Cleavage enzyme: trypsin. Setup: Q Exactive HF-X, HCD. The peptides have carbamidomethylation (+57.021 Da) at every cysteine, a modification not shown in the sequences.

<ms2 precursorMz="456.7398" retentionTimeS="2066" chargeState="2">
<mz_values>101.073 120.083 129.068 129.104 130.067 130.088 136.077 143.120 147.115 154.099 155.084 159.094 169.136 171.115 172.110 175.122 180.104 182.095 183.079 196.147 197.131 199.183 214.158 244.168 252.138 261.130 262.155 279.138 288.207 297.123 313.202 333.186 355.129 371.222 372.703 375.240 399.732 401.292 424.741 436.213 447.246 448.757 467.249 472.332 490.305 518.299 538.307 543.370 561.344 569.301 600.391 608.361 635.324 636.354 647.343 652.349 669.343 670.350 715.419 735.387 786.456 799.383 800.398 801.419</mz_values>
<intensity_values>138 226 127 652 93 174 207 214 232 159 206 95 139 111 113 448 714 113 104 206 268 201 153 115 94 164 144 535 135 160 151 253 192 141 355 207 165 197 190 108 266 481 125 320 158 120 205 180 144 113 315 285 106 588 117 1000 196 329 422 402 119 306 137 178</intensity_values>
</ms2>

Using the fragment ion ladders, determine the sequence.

The uncharged mass of the precursor at m/z 456.7398 (2+) is 911.465 Da.

y series (read from the C-terminus; start 19.018, water plus a proton):
y1 175.122: +156.104 = R
y2 262.155: +87.033 = S
y3 375.240: +113.085 = L/I
y4 538.307: +163.067 = Y
y5 652.349: +114.042 = N
y6 799.383: +147.034 = M(+15.99)
From the end of the y ladder to the whole peptide (MH+): 113.09 = L/I

Peptide matched to the spectrum: IM[Oxidation]NYLSR, computed mass 911.453 Da. The ladders do not distinguish L from I.

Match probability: 99%
Matched peaks:
175.122 y1
262.155 y2
375.240 y3
538.307 y4
652.349 y5
799.383 y6
261.130 b2
635.324 y5-17
735.387 y6-64
197.131 b2-64
424.741 prec-64^2+
136.077 immonium Y